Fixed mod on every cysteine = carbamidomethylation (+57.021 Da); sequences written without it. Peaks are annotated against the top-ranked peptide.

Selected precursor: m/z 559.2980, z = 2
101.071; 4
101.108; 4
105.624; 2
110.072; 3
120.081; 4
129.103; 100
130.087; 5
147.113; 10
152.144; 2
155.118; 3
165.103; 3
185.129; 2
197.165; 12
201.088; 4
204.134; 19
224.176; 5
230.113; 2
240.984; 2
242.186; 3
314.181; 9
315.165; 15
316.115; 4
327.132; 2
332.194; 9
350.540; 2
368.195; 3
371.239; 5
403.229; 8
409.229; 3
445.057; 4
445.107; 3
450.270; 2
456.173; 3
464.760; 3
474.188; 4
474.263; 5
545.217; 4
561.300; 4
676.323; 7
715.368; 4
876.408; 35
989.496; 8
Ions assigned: 147.11 y1 | 204.13 y2 | 332.19 y3 | 403.23 y4 | 474.26 y5 | 561.30 y6 | 676.32 y7 | 876.41 y9 | 989.50 y10 | 242.19 b2 | 715.37 b7 | 129.10 y1-H2O | 130.09 y1-NH3 | 314.18 y3-H2O | 315.17 y3-NH3 | 224.18 b2-H2O | 101.11 a1 | 185.13 internal LA | 201.09 internal AE | 230.11 internal SAA | 316.12 internal AED | 101.07 immonium Q
Top candidate: KLAEDSAAQGK - 99%
Elemental formula: C46H80N14O18
Mass error: +3.5 ppm
Explained intensity: 80%
Bond coverage: 9 of 10
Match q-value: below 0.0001
Observed mass: 1116.581 Da

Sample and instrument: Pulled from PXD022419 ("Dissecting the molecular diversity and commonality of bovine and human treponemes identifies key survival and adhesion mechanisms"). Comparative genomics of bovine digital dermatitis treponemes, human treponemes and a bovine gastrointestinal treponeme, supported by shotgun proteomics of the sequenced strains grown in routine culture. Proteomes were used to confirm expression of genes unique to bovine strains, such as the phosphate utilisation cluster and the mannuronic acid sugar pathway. Sample details: material: cell pellet. Protease: trypsin. Tandem mass spectra were obtained on Q Exactive.